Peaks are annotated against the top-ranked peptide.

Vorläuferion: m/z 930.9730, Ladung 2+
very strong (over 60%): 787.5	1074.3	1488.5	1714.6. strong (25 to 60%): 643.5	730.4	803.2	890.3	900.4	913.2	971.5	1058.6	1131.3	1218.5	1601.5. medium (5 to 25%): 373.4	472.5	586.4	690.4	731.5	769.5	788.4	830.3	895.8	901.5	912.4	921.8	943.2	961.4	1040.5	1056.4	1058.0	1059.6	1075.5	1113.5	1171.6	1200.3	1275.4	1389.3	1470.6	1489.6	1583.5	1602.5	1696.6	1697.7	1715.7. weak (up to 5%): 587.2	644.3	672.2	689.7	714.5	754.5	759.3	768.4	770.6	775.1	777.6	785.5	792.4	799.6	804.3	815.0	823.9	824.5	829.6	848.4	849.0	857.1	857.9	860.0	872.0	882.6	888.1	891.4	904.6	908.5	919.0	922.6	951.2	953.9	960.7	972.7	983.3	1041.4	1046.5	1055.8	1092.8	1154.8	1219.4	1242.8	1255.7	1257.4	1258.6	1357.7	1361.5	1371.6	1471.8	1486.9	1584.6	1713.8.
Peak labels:
| m/z | ion |
|---|---|
| 787.5 | y8 |
| 1074.3 | b10 |
| 1714.6 | b17 |
| 1488.5 | b15 |
| 1058.6 | y11 |
| 803.2 | b7 |
| 730.4 | y7 |
| 1131.3 | b11 |
| 900.4 | y9 |
| 890.3 | b8 |
| 1601.5 | b16 |
| 971.5 | y10 |
| 643.5 | y6 |
| 1218.5 | b12 |
| 373.4 | y3 |
| 1056.4 | b10-H2O |
| 961.4 | b9 |
| 1715.7 | b17+i |
| 769.5 | y8-H2O |
| 1075.5 | b10+i |
| 1389.3 | b14 |
| 1489.6 | b15+i |
| 690.4 | b6 |
| 1275.4 | b13 |
| 1697.7 | b17-NH3 |
| 943.2 | b9-H2O |
| 1059.6 | y11+i |
| 1696.6 | b17-H2O |
| 1113.5 | b11-H2O |
| 586.4 | y5 |
| 1171.6 | y12 |
| 472.5 | y4 |
| 731.5 | y7+i |
| 788.4 | y8+i |
| 1200.3 | b12-H2O |
| 1602.5 | b16+i |
| 1040.5 | y11-H2O |
| 1470.6 | b15-H2O |
| 901.5 | y9+i |
| 823.9 | y16^2 |
| 804.3 | b7+i |
| 1219.4 | b12+i |
| 1257.4 | b13-H2O |
| 770.6 | y8-H2O+i |
| 891.4 | b8+i |
| 882.6 | y9-H2O |
| 1041.4 | y11-H2O+i |
| 672.2 | b6-H2O |
| 1371.6 | b14-H2O |
| 644.3 | y6+i |
| 1046.5 | a10 |
| 1242.8 | y13 |
| 1357.7 | y14 |
| 1361.5 | a14 |
| 1486.9 | y15 |
Sequence: DVC[+57.0215]EDAISALGSGNVLIK (very strong)
Monoisotopic mass: 1859.9299 Da; Error: +0.8 ppm; Intensity explained: 86%; Bond coverage: 16 of 17; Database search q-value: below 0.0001; Order not fixed by the main ion series: D1-V2

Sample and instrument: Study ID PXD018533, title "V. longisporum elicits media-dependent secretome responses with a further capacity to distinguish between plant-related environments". Derived from Verticillium longisporum. Recorded for this sample: strain: Vl43; material: culture supernatant (exoproteome); medium: simulated xylem medium; time: 4 days in test medium after 4 days pre-culture. The digesting enzyme was trypsin. Instrument = LTQ Orbitrap Velos; fragmentation = CID. Expect fragment mass errors of up to 0.5 m/z.